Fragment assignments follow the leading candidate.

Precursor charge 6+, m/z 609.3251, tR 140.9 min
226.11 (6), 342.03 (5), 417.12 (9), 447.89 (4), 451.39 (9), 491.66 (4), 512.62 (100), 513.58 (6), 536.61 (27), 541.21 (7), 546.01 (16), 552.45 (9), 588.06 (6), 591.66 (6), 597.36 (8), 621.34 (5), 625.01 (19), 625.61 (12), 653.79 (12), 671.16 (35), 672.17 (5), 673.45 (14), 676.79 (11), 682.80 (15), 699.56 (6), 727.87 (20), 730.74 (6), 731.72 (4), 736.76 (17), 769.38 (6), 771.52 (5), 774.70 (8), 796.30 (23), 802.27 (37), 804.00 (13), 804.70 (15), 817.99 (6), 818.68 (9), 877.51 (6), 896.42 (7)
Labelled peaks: 451.39 y1 +K[TMTpro], 552.45 y2 +T, 699.56 y3 +F, 671.16 y8++, 736.76 y9++ +M, 817.99 y10++ +Y, 512.62 b4++, 625.01 b6++ +PQ, 673.45 b7++ +P, 804.00 b9++ +NF
Best hit: [TMTpro]-ASQK[TMTpro]PQPNFPSPEYMIFDHEFTK[TMTpro] (confidence 0.99)
Bonds covered: 10 of 22 | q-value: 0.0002 | Species: Homo sapiens | Stretches of unproven order: A1-K4, P5-Q6, N8-F9, P10-E13, I16-E20

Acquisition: Biological source: Homo sapiens. The sample: strain: HEK293T; material: cell lysate, soluble fraction after heating; treatment: thermal gradient 42-62 °C (PISA). Protease used: trypsin. Run on Orbitrap Eclipse, fragmented with CID. Low-resolution MS/MS; allow 0.5 m/z on fragment masses.